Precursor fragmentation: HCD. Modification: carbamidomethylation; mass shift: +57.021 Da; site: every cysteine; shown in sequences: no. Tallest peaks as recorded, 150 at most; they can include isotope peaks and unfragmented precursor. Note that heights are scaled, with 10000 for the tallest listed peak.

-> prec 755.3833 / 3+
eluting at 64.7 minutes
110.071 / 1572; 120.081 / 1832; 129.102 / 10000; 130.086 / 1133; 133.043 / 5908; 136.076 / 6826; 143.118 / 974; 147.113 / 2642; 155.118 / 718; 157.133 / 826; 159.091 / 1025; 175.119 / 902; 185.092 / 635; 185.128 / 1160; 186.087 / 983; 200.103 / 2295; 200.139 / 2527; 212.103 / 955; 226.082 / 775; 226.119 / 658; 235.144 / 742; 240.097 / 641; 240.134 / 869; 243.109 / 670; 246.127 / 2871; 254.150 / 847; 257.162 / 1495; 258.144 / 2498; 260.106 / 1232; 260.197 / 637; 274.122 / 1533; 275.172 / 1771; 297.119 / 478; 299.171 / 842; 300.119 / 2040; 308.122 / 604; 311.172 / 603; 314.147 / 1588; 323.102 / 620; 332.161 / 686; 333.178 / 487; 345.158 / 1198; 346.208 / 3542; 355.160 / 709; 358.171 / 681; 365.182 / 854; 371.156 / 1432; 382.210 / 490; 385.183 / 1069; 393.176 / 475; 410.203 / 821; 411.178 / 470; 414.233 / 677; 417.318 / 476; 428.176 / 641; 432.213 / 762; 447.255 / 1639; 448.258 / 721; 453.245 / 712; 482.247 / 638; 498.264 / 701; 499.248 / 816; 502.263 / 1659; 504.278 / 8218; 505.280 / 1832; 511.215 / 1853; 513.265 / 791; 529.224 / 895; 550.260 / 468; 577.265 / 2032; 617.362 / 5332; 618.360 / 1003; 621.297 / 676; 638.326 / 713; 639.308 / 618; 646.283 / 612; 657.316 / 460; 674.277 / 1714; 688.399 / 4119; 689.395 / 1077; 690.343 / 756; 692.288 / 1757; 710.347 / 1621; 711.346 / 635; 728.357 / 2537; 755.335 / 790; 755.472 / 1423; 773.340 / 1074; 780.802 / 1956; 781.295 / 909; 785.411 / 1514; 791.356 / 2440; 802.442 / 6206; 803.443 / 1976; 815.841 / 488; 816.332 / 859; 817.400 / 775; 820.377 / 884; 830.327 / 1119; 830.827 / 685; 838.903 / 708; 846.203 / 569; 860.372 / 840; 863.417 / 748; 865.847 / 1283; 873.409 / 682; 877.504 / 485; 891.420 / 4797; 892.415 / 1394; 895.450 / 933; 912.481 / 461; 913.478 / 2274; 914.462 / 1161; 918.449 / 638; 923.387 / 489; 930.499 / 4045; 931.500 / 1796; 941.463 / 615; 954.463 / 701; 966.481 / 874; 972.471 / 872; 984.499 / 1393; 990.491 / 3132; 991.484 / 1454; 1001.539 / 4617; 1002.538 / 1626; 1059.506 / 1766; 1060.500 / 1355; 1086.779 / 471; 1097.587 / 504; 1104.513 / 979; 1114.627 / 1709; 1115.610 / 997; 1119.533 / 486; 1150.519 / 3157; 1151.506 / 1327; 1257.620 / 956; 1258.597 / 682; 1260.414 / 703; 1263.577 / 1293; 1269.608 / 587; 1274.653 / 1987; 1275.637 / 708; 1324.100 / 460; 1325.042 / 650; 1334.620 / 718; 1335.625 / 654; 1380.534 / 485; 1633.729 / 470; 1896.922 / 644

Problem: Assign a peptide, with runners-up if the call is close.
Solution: AKPSDAGTYVCLAQNALGTAQK (very strong, 99%)

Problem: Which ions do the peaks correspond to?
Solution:
147.113  y1
275.172  y2
346.208  y3
447.255  y4
504.278  y5
617.362  y6
688.399  y7
802.442  y8
930.499  y9
1001.539  y10
1114.627  y11
1274.653  y12
200.139  b2
499.248  b5
728.357  b8
891.420  b9
990.491  b10
1150.519  b11
129.102  y1-H2O
130.086  y1-NH3
257.162  y2-H2O
258.144  y2-NH3
785.411  y8-NH3
913.478  y9-NH3
1097.587  y11-NH3
1257.620  y12-NH3
710.347  b8-H2O
873.409  b9-H2O
972.471  b10-H2O
157.133  int LA-CO
185.092  int PS
185.128  int LA
186.087  int NA
200.103  int AQ
243.109  int QN
246.127  int CL-CO
260.106  int VC
274.122  int CL
299.171  int NAL
300.119  int PSD
314.147  int AQN
345.158  int CLA
358.171  int GTAQ
371.156  int PSDA
385.183  int AQNA
393.176  int AGTY
428.176  int PSDAG
529.224  int PSDAGT
133.043  imm. C(cam)
136.076  imm. Y
448.258  y4 isotope
505.280  y5 isotope
618.360  y6 isotope
711.346  b8-H2O isotope
803.443  y8 isotope
931.500  y9 isotope
1002.538  y10 isotope